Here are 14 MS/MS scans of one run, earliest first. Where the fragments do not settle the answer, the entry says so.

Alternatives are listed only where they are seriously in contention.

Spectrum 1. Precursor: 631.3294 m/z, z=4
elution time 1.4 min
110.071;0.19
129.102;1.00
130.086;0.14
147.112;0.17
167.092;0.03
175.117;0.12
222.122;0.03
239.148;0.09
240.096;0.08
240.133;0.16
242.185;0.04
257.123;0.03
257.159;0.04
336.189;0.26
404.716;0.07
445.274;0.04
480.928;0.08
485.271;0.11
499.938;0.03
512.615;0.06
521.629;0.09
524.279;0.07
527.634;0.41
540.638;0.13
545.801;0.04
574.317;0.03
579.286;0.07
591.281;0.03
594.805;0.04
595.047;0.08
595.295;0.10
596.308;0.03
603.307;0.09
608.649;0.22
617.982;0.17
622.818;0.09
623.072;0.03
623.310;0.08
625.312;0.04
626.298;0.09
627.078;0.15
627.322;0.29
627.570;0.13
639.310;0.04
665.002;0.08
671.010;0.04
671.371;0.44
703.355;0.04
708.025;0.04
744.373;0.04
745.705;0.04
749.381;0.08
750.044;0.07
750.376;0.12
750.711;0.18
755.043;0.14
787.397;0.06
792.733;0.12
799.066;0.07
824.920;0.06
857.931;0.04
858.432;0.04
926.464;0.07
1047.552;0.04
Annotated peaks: {"y1-H2O": 129.10, "y6": 671.37, "y6 2+": 336.19, "Imm-H": 110.07, "b16 3+": 617.98, "y1": 147.11, "b2-NH3": 240.13, "parent-NH3 4+": 627.08, "b20 3+": 755.04, "y1-NH3": 130.09, "b21 3+": 792.73, "b2-H2O": 239.15, "y13 3+": 480.93, "y7 2+": 404.72, "y10 2+": 524.28, "b16 2+": 926.46, "b15 2+ 13C": 858.43, "b2": 257.16, "y10": 1047.55, "y4": 445.27, "y2-H2O": 242.19, "b15 2+": 857.93, "y14 3+": 499.94, "y5": 574.32}
Peptide call: KQQQQQQQGH(cam)KAPAAHPEGQLK
Estimated confidence: very low
Not ruled out: KQQQQQQQGHK(cam)APAAHPEGQLK, very low
The site of the modification is ambiguous.

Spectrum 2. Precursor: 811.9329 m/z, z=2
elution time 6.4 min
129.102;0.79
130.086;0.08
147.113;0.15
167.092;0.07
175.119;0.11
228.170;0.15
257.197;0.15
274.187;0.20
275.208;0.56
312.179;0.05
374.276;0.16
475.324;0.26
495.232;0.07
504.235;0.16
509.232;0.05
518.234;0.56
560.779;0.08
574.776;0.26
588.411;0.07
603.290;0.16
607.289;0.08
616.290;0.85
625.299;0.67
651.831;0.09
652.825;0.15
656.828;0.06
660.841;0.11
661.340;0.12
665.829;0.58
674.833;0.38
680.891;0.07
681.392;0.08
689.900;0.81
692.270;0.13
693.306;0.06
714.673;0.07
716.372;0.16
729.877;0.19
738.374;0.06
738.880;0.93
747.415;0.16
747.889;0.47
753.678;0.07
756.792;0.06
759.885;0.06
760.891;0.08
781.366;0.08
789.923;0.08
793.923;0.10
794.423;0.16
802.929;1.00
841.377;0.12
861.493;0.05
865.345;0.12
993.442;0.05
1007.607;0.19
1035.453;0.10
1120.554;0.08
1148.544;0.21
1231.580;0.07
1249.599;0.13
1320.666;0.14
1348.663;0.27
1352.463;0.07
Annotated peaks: {"parent-H2O 2+": 802.93, "b13 2+": 738.88, "b11-H2O 2+": 616.29, "y12 2+": 689.90, "y1-H2O": 129.10, "b11 2+": 625.30, "b12-H2O 2+": 665.83, "b9 2+": 518.23, "y2": 275.21, "b12 2+": 674.83, "b12": 1348.66, "y4": 475.32, "b10 2+": 574.78, "b10": 1148.54, "y9": 1007.61, "b13-H2O 2+": 729.88, "y3": 374.28, "y13 2+": 747.42, "y1": 147.11, "int. VK": 228.17, "y2-H2O": 257.20, "a12": 1320.67, "b11": 1249.60, "b8": 841.38, "b9": 1035.45, "y12-NH3 2+": 681.39, "a10": 1120.55, "y1-NH3": 130.09, "y5": 588.41, "y12-H2O 2+": 680.89, "b11-H2O": 1231.58, "b9-H2O 2+": 509.23}
Peptide call: EDSQRPGAH(cam)LTVKK
Estimated confidence: high
Not ruled out: none found

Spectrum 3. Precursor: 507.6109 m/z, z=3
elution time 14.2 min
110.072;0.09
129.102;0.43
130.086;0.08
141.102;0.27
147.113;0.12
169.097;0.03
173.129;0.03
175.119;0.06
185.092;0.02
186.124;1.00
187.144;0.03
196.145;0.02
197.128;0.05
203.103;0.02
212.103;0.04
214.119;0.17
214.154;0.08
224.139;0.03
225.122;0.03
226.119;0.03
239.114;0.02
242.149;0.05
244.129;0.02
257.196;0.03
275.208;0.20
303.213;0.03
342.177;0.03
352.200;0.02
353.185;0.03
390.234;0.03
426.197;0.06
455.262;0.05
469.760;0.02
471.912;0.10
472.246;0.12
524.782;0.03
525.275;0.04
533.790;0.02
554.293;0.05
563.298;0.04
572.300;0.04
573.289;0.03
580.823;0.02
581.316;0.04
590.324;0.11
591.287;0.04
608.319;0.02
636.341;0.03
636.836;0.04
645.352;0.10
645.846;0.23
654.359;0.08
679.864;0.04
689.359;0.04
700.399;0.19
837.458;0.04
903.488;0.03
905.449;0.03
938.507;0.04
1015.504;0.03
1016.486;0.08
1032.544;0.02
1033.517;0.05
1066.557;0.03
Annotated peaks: {"a2": 186.12, "y1-H2O": 129.10, "y11-NH3 2+": 645.85, "y2": 275.21, "y6": 700.40, "b2": 214.12, "y1": 147.11, "y10 2+": 590.32, "y11-H2O 2+": 645.35, "Imm-H": 110.07, "y1-NH3": 130.09, "y11 2+": 654.36, "int. QL-CO": 214.15, "int. PNVD": 426.20, "b4": 455.26, "int. QL": 242.15, "int. PNVDK": 554.29, "y8": 938.51, "y9-NH3 2+": 525.28, "y7": 837.46, "int. PN": 212.10, "y9": 1066.56, "y2-H2O": 257.20, "b3": 342.18, "y3": 390.23, "b9-NH3": 1015.50, "y9-H2O 2+": 524.78, "y8 2+": 469.76, "y9 2+": 533.79, "int. TH": 239.11, "int. DK": 244.13}
Peptide call: (cam)-GVQLQTHPNVDKK
Estimated confidence: moderate
Not ruled out: none found

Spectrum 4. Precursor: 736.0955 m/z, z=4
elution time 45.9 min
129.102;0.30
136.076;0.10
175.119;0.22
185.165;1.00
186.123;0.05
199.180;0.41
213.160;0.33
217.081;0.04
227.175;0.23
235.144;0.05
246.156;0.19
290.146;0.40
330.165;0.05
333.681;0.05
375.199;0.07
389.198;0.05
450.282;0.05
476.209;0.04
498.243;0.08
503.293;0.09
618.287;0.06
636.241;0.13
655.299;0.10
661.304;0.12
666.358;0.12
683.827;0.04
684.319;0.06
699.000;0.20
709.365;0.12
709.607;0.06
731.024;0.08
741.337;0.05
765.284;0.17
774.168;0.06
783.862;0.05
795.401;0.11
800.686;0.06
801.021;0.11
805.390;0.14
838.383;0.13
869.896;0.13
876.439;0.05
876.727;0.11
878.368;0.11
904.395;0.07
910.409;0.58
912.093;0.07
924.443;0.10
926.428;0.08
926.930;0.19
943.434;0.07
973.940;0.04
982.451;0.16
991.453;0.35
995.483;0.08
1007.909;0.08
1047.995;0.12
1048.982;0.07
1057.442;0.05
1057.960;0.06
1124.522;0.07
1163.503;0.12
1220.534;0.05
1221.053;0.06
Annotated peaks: {"a2": 185.17, "y22 3+": 910.41, "int. LL-CO": 199.18, "y2": 290.15, "y8": 991.45, "b2": 213.16, "int. LL": 227.18, "y1": 175.12, "y6": 765.28, "y5": 636.24, "y20 3+": 838.38, "y10": 1163.50, "y7": 878.37, "y21 3+": 876.73, "y19 3+ 13C": 801.02, "y16 2+": 1007.91, "y23 3+": 943.43, "y19 3+": 800.69, "y17 2+": 1057.44, "int. TDL": 330.17, "int. TD": 217.08, "y4": 476.21}
Peptide call: LVTDLTK(cam)VHKEC(cam)C(cam)HGDLLEC(cam)ADDR
Estimated confidence: very low
Not ruled out: LVTDLTKVH(cam)KEC(cam)C(cam)HGDLLEC(cam)ADDR, very low; LVTDLTKVHKEC(cam)C(cam)H(cam)GDLLEC(cam)ADDR, very low; LVTD(cam)LTKVHKEC(cam)C(cam)HGDLLEC(cam)ADDR, very low
The site of the modification is ambiguous.

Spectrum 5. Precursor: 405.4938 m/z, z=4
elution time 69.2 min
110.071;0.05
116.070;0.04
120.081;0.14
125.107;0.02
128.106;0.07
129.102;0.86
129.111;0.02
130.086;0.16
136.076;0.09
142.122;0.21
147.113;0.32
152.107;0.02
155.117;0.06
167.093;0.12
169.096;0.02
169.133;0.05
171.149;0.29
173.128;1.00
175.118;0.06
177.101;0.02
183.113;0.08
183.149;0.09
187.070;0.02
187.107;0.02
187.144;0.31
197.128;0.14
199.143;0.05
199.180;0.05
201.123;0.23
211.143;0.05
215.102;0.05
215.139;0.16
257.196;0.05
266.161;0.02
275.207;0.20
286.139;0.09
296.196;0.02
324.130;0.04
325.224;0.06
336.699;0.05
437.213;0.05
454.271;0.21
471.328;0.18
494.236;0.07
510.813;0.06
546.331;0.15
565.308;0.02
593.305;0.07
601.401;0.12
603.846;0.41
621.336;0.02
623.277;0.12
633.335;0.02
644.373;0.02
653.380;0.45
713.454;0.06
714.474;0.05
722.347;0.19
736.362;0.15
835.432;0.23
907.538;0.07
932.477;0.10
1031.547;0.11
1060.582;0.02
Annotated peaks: {"y1-H2O": 129.10, "y11 2+": 653.38, "y10 2+": 603.85, "y1": 147.11, "a2": 187.14, "y7 2+": 454.27, "y2": 275.21, "y4": 471.33, "b2": 215.14, "y1-NH3": 130.09, "y9 2+": 546.33, "b2-H2O": 197.13, "int. VDA": 286.14, "y7": 907.54, "int. DALH(cam)": 494.24, "y8 2+": 510.81, "int. PVK": 325.22, "y6": 713.45, "Imm-H": 110.07, "y2-H2O": 257.20, "int. LH(cam)E": 437.21, "y11-H2O 2+": 644.37, "b3-H2O": 296.20}
Peptide call: ITVVDALH(cam)EIPVKK
Estimated confidence: moderate
Not ruled out: none found

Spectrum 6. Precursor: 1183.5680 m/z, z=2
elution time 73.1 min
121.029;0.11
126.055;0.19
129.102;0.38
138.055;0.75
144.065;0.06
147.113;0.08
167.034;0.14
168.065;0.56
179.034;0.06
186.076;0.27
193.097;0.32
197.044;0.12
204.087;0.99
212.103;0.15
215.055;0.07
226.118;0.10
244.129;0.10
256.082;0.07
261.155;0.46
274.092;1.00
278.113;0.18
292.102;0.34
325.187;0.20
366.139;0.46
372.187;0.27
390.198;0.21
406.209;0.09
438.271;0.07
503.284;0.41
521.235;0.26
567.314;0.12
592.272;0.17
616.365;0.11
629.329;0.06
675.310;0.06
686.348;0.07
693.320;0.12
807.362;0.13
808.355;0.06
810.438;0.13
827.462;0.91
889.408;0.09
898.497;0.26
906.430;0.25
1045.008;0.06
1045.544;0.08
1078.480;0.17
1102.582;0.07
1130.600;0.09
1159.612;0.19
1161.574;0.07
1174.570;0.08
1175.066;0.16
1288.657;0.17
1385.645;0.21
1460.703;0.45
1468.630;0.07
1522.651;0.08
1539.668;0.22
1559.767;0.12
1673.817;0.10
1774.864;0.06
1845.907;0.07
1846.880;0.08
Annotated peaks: {"y7": 827.46, "y2": 261.16, "y14": 1460.70, "y4": 503.28, "y1-H2O": 129.10, "a1": 193.10, "y3-H2O": 372.19, "y8": 898.50, "b4": 521.24, "b8": 906.43, "b15": 1539.67, "y3": 390.20, "int. PNI": 325.19, "y11": 1159.61, "b2": 278.11, "b5": 592.27, "b10": 1078.48, "y12": 1288.66, "parent-H2O 2+ 13C": 1175.07, "int. PN": 212.10, "y7-NH3": 810.44, "b7": 807.36, "b6": 693.32, "int. PNILE": 567.31, "y15": 1559.77, "y5": 616.37, "y2-NH3": 244.13, "y16": 1673.82, "b3": 406.21, "b8-NH3": 889.41, "y1": 147.11, "b15-NH3": 1522.65, "parent-H2O 2+": 1174.57, "int. PNIL": 438.27, "y18": 1845.91, "b14": 1468.63, "y10": 1102.58, "y17": 1774.86, "b6-H2O": 675.31, "y20 2+": 1045.01}
Peptide call: (cam)-YGKDATNVGDEGGFAPNILENK
Estimated confidence: moderate
Not ruled out: none found

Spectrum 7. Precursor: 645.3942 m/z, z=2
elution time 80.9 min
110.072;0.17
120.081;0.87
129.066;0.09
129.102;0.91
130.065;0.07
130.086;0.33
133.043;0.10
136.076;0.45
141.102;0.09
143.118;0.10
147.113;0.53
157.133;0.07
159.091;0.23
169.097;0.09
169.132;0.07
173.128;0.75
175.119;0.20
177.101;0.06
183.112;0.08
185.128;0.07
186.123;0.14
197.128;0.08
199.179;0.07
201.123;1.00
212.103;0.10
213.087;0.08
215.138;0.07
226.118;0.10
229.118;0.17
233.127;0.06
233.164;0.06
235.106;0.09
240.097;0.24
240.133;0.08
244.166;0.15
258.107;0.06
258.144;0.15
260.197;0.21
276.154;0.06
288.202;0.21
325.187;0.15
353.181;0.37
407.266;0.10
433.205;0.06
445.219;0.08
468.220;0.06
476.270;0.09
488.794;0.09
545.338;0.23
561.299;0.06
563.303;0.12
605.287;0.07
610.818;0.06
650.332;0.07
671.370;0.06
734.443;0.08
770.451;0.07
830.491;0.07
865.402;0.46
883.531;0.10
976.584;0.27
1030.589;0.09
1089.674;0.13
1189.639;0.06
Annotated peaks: {"b2": 201.12, "y1-H2O": 129.10, "Imm-F": 120.08, "a2": 173.13, "y1": 147.11, "y1-NH3": 130.09, "y8": 976.58, "y9 2+": 545.34, "y2": 260.20, "y9": 1089.67, "y3": 407.27, "b8": 883.53, "y8 2+": 488.79, "b9": 1030.59, "y6": 734.44, "b2-H2O": 183.11, "b7": 770.45, "b6": 671.37}
Peptide call: SLLGK(cam)DVLFLK
Estimated confidence: moderate
Not ruled out: none found

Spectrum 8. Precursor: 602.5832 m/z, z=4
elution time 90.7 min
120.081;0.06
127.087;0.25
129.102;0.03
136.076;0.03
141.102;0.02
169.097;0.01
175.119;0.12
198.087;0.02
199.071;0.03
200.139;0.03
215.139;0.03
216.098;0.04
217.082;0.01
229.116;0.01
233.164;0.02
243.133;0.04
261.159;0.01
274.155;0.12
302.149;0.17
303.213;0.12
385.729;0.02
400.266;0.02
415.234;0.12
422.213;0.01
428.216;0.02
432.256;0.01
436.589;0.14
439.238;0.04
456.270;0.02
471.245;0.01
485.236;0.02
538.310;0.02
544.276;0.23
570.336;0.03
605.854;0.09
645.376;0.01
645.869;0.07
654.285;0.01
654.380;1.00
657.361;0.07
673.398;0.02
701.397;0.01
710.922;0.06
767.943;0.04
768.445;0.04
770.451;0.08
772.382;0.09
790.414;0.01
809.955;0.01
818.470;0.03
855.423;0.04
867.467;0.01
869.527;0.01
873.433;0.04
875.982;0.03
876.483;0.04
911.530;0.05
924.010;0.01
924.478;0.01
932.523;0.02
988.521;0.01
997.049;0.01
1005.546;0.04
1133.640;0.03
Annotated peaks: {"y12 2+": 654.38, "a1": 127.09, "b4": 544.28, "b2": 302.15, "y12 3+": 436.59, "a2": 274.16, "y2": 303.21, "b3": 415.23, "y1": 175.12, "b6": 772.38, "y11 2+": 605.85, "y7": 770.45, "b5": 657.36, "y12-NH3 2+": 645.87, "Imm-F": 120.08, "y13 2+": 710.92, "b7-H2O": 855.42, "b7": 873.43, "y14 2+ 13C": 768.45, "int. TN": 216.10, "int. LE": 243.13, "y14 2+": 767.94, "y16 2+ 13C": 876.48, "int. PANR": 439.24, "int. LE-CO": 215.14, "y10 2+": 570.34, "y15 2+": 818.47, "y16 2+": 875.98, "int. DT-H2O": 199.07, "y17 2+": 932.52, "y7 2+": 385.73, "int. PANRV": 538.31, "int. FL-CO": 233.16, "y6": 673.40, "int. TN-H2O": 198.09, "int. PA-CO": 141.10, "int. PA": 169.10, "y3": 432.26, "y8": 869.53, "y17-NH3 2+": 924.01, "y16-NH3 2+": 867.47, "int. LD": 229.12, "int. DT": 217.08, "y15-NH3 2+": 809.96, "int. LELD": 471.25, "int. FL": 261.16, "y18 2+": 997.05, "y12-H2O 2+": 645.38}
Peptide call: (cam)-PFLELDTNLPANRVPAGLEKR
Estimated confidence: moderate
Not ruled out: none found

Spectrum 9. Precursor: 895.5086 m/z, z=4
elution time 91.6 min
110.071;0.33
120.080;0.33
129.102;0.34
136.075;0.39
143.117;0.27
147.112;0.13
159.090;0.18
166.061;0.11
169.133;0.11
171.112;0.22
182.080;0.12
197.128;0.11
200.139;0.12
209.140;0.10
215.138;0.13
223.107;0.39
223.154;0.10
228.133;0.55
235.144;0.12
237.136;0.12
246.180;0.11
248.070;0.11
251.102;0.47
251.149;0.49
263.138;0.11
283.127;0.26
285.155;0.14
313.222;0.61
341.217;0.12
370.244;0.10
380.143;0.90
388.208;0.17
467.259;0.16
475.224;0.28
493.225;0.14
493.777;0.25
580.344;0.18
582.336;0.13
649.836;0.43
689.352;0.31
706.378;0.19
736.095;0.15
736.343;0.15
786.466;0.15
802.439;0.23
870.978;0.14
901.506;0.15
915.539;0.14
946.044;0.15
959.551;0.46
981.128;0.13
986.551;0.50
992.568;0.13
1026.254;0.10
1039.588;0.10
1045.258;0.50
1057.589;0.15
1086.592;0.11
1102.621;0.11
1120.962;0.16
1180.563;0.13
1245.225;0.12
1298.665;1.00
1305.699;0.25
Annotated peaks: none made
Peptide call: no confident match

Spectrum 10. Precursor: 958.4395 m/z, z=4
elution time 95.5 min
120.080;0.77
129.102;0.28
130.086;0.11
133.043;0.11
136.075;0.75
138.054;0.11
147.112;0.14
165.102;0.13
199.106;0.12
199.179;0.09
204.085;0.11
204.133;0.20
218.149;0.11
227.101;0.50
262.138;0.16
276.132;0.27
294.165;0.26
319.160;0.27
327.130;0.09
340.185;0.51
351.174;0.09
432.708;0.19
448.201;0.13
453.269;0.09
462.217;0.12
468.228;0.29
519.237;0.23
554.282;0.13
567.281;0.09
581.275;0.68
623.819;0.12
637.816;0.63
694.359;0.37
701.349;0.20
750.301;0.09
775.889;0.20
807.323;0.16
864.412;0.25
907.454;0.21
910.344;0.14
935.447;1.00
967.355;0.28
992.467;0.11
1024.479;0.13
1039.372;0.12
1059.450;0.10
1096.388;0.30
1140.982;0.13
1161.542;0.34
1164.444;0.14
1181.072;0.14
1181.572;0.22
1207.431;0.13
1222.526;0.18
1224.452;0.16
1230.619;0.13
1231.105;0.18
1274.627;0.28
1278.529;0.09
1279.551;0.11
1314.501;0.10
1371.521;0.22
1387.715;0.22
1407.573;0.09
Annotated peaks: {"b7": 935.45, "Imm-F": 120.08, "Imm-Y": 136.08, "b9 2+": 581.28, "b10 2+": 637.82, "int. PEL": 340.19, "int. PE": 227.10, "b11 2+": 694.36, "b9": 1161.54, "y8": 1096.39, "b7 2+": 468.23, "y1-H2O": 129.10, "b10": 1274.63, "y7": 967.36, "int. FQ": 276.13, "b2": 294.17, "b6": 864.41, "y4": 519.24, "b19 2+ 13C": 1181.57, "b11": 1387.72, "y10": 1371.52, "a7": 907.45, "b5": 701.35, "b12 2+": 775.89, "b6 2+": 432.71, "y6": 807.32, "y9": 1224.45, "y2": 262.14, "y1": 147.11, "b19 2+": 1181.07, "y3": 448.20, "y9-NH3": 1207.43, "b4": 554.28, "y18 2+": 1140.98, "int. PE-CO": 199.11, "Imm-C(cam)": 133.04, "y1-NH3": 130.09, "y17 2+": 1059.45, "int. PELL": 453.27, "b5 2+": 351.17, "int. YY": 327.13}
Peptide call: RHPYFYAPELLYYANKYNGVFQEC(cam)C(cam)QAE(cam)DK
Estimated confidence: low
Not ruled out: RHPYFYAPELLYYANKYNGVFQEC(cam)C(cam)QAED(cam)K, very low
The site of the modification is ambiguous.

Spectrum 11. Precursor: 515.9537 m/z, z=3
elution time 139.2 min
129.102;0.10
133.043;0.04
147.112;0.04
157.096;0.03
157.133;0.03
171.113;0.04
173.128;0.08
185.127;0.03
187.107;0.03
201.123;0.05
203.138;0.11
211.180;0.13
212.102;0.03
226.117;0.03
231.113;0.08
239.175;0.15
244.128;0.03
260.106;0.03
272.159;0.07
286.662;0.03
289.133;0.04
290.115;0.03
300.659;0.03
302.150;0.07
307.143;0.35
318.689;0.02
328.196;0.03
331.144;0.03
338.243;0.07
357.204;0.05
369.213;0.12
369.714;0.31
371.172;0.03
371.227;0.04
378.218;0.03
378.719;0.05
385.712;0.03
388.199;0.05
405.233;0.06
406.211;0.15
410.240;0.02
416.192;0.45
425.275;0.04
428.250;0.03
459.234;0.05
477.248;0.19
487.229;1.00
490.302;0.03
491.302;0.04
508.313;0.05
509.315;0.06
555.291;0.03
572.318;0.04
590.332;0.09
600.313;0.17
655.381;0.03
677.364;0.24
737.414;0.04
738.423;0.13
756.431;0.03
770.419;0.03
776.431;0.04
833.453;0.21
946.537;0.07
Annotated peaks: {"b5": 487.23, "b4": 416.19, "y2": 307.14, "y6": 677.36, "y8": 833.45, "y4": 477.25, "b6": 600.31, "y3": 406.21, "y1-H2O": 129.10, "y5": 590.33, "b2": 231.11, "int. SL-CO": 173.13, "y9": 946.54, "b3": 302.15, "int. SLA": 272.16, "int. SL": 201.12, "y4-H2O": 459.23, "y3-H2O": 388.20, "y2-H2O": 289.13, "y1": 147.11, "a6": 572.32, "Imm-C(cam)": 133.04, "int. LG": 171.11, "y7": 776.43, "int. VSLA": 371.23, "int. GVS": 244.13, "int. GVS-H2O": 226.12, "int. AI": 185.13, "int. VS": 187.11, "b8": 770.42, "int. VC(cam)": 260.11, "int. GV": 157.10, "int. AI-CO": 157.13, "int. AVC(cam)": 331.14, "y2-NH3": 290.12}
Peptide call: (+26)-FGANAILGVSLAVC(cam)K
Estimated confidence: high
Not ruled out: none found

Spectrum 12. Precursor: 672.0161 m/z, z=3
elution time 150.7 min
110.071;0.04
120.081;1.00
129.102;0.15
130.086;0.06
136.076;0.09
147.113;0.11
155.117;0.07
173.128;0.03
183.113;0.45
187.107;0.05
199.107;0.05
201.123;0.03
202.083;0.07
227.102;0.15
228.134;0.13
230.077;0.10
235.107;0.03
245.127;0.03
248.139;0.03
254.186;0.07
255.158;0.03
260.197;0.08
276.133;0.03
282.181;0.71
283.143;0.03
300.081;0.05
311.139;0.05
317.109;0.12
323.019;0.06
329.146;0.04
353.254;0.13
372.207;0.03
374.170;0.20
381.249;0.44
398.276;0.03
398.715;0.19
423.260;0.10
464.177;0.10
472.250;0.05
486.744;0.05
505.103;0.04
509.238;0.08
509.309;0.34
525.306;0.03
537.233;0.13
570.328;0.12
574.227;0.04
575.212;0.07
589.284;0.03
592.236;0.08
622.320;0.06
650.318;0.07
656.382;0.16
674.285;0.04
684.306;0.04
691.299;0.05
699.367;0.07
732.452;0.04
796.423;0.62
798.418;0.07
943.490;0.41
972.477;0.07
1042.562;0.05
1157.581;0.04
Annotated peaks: {"Imm-F": 120.08, "b3": 282.18, "y6": 796.42, "b2": 183.11, "b4": 381.25, "y7": 943.49, "b5": 509.31, "int. FPE": 374.17, "y6 2+": 398.72, "b6": 656.38, "int. PE": 227.10, "y1-H2O": 129.10, "int. PEFY": 537.23, "a4": 353.25, "int. VQ": 228.13, "y4": 570.33, "int. SND": 317.11, "y1": 147.11, "int. FSND": 464.18, "y3": 423.26, "int. ND": 230.08, "Imm-Y": 136.08, "y2": 260.20, "a3": 254.19, "a2": 155.12, "y5": 699.37, "b9": 972.48, "int. SN": 202.08, "int. PEFYL": 650.32, "y1-NH3": 130.09, "int. FY": 311.14, "y7 2+": 472.25, "y8": 1042.56, "int. PE-CO": 199.11, "y9": 1157.58, "int. NDV": 329.15, "int. FS": 235.11, "int. QF": 276.13, "int. QF-CO": 248.14, "int. FY-CO": 283.14, "int. FP": 245.13}
Peptide call: (+26)-VGVVQFSNDVFPEFYLK
Estimated confidence: high
Not ruled out: none found

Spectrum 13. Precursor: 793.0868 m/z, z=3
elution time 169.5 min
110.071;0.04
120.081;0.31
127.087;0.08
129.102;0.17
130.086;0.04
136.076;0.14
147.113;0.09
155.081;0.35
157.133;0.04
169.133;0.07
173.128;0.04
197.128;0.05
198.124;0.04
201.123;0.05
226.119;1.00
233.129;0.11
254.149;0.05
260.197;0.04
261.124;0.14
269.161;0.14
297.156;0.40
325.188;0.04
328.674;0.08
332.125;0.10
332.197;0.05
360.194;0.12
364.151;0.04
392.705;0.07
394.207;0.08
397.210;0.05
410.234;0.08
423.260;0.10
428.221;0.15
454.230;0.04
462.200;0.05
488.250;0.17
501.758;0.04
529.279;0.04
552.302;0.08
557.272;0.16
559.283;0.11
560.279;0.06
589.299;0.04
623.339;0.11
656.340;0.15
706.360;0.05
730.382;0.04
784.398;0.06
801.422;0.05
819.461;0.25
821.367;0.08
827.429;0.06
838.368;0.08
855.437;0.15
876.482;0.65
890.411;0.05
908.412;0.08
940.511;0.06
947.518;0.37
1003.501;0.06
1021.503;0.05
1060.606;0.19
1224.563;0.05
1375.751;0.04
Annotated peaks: {"b3": 226.12, "y8": 876.48, "b4": 297.16, "y9": 947.52, "b2": 155.08, "Imm-F": 120.08, "y7": 819.46, "y10": 1060.61, "int. PYVQ": 488.25, "y1-H2O": 129.10, "b6": 557.27, "b9": 855.44, "b7": 656.34, "a4": 269.16, "int. PY": 261.12, "Imm-Y": 136.08, "int. PYV": 360.19, "y5": 623.34, "int. PY-CO": 233.13, "int. PYVQA": 559.28, "y3": 423.26, "y1": 147.11, "y7 2+": 410.23, "b5": 394.21, "a2": 127.09, "y4": 552.30, "int. PV-CO": 169.13, "b8": 784.40, "int. SL": 201.12, "int. PV": 197.13, "int. PYVQAF": 706.36, "int. GPV": 254.15, "int. PVAE": 397.21, "int. QAFD": 462.20, "y13": 1375.75, "int. AEY": 364.15, "y1-NH3": 130.09, "int. SL-CO": 173.13, "a6": 529.28, "int. AGPV": 325.19, "y2": 260.20, "a3": 198.12}
Peptide call: (+26)-AGAAPYVQAFDSLLAGPVAEYLK
Estimated confidence: high
Not ruled out: none found

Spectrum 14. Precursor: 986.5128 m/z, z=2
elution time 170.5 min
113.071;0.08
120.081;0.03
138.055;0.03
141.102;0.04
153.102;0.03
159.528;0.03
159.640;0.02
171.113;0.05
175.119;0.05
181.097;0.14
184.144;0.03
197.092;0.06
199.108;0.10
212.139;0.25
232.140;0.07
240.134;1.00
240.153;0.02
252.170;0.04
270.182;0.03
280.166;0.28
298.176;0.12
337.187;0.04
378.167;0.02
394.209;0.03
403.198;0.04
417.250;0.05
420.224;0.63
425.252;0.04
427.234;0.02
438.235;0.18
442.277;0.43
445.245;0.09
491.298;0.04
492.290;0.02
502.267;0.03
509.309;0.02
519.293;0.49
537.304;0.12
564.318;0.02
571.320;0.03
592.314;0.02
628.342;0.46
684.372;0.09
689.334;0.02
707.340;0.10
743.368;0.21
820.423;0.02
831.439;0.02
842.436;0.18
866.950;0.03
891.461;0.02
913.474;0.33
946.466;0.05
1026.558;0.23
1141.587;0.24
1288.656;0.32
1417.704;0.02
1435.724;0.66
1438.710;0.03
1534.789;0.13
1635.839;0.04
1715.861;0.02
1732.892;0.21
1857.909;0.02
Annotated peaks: {"b2": 240.13, "y13": 1435.72, "b4-H2O": 420.22, "b5-H2O": 519.29, "y6": 628.34, "y4": 442.28, "y9": 913.47, "y12": 1288.66, "int. PTV-H2O": 280.17, "a2": 212.14, "y11": 1141.59, "y10": 1026.56, "y7": 743.37, "y16": 1732.89, "y8": 842.44, "b4": 438.24, "int. PT-H2O": 181.10, "y14": 1534.79, "b5": 537.30, "int. PTV": 298.18, "int. PTVFFD": 707.34, "int. PT": 199.11, "b6": 684.37, "int. PTVF": 445.25, "y2": 232.14, "int. AV": 171.11, "b8": 946.47, "y1": 175.12, "b3": 337.19, "y4-NH3": 425.25, "y15": 1635.84, "y16 2+": 866.95, "Imm-F": 120.08, "y5": 571.32, "a5": 509.31, "y16-NH3": 1715.86, "int. PTVFF": 592.31, "b7": 831.44, "y13-H2O": 1417.70}
Peptide call: (+26)-VNPTVFFDIAVDGEPLGR
Estimated confidence: high
Not ruled out: none found

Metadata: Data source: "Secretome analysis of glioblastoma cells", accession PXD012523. organism=Homo sapiens. The study asks which proteins glioblastoma cells secrete under hypoxia in a PERK-dependent way. Conditioned serum-free media from LN308 cells were collected after 72 h under hypoxia or normoxia, with or without the PERK inhibitor GSK2606414, and analysed by label-free shotgun proteomics. Experimental condition: strain: LN308 glioblastoma cell line; material: conditioned medium (secretome); medium: serum-free DMEM; extract: ethanol-precipitated proteins, tryptic digest. Protein cleavage by trypsin. Spectra from Q Exactive, fragmentation method HCD.